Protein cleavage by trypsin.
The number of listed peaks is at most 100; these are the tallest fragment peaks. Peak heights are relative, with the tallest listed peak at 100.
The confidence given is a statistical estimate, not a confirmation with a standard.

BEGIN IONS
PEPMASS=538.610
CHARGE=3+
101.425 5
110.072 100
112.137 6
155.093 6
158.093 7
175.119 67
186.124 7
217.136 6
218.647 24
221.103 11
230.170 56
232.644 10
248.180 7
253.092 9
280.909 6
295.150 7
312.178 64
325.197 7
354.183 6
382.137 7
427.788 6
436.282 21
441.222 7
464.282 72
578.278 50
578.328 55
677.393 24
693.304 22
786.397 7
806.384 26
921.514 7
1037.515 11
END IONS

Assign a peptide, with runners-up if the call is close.
(+229.16)-PHNVMIDHEHR
Match confidence: 0.99
Other candidates: none close

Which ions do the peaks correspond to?
- imm. H, 110.072
- y1-17, 158.093
- y1, 175.119
- tag ion, 230.170
- b2(2+), 232.644
- internal-DH, 253.092
- y2-17, 295.150
- y2, 312.178
- internal-DHE, 382.137
- a2, 436.282
- y3, 441.222
- b2, 464.282
- y4, 578.278
- b3, 578.328
- b4, 677.393
- y5, 693.304
- y6, 806.384
- b6, 921.514

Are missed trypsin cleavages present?
None were missed.

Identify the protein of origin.
Casein kinase II subunit alpha (CSNK2A1, P68400), residues 159 to 169; the same sequence is also encoded elsewhere (other genes: 1).

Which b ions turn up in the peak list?
b2, b3, b4 and b6.

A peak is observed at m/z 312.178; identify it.
The peak at m/z 312.178 is y2: the last 2 residues (HR), charge 1+.